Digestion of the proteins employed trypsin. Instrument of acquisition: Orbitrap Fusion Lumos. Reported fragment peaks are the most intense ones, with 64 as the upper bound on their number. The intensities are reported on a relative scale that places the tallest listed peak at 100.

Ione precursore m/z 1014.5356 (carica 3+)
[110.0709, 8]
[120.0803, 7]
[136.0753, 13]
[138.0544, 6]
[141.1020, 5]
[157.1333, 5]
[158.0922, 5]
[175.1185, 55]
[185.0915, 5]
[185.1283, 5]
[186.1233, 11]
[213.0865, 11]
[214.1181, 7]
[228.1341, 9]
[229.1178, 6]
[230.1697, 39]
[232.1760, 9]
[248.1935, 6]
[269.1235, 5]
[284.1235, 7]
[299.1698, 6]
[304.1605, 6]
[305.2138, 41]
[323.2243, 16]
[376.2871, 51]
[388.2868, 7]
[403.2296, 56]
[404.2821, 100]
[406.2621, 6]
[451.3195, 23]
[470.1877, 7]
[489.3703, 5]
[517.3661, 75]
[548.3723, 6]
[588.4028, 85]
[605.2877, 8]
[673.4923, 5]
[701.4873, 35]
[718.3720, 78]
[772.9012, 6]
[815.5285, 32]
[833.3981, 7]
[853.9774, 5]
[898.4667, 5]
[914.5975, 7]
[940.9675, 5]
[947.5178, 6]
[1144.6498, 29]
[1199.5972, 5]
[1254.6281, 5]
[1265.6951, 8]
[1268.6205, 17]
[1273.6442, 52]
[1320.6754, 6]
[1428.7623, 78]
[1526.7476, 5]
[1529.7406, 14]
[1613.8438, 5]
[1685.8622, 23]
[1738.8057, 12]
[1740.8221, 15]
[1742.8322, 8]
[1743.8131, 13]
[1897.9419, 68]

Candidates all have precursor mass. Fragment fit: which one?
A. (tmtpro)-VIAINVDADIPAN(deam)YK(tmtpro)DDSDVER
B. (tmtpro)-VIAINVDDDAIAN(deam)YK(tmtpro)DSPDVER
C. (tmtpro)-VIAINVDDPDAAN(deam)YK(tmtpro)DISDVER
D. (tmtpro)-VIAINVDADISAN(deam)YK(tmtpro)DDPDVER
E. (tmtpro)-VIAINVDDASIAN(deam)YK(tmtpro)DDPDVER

Choice C ((tmtpro)-VIAINVDDPDAAN(deam)YK(tmtpro)DISDVER). Matched b and y ions by option: 10 for A, 11 for B, 18 for C, 9 for D and 11 for E.

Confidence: high
Peak identities:
m/z 136.0753: imm. Y
m/z 157.1333: int(IA-CO)
m/z 158.0922: y1-NH3
m/z 175.1185: y1
m/z 185.0915: int(DP-CO)
m/z 185.1283: int(IA)
m/z 186.1233: int(NV-CO)
m/z 213.0865: int(DP)
m/z 214.1181: int(NV)
m/z 228.1341: int(IN)
m/z 229.1178: int(DI)
m/z 284.1235: int(PDA)
m/z 299.1698: int(AIN)
m/z 304.1605: y2
m/z 305.2138: whole tag
m/z 376.2871: a1
m/z 403.2296: y3
m/z 404.2821: b1
m/z 470.1877: int(PDAAN(deam))
m/z 489.3703: a2
m/z 517.3661: b2
m/z 588.4028: b3
m/z 605.2877: y5
m/z 673.4923: a4
m/z 701.4873: b4
m/z 718.3720: y6
m/z 815.5285: b5
m/z 833.3981: y7
m/z 914.5975: b6
m/z 940.9675: y14-NH3(2+)
m/z 1144.6498: b8
m/z 1265.6951: y8
m/z 1428.7623: y9
m/z 1613.8438: b13
m/z 1685.8622: y12
m/z 1897.9419: y14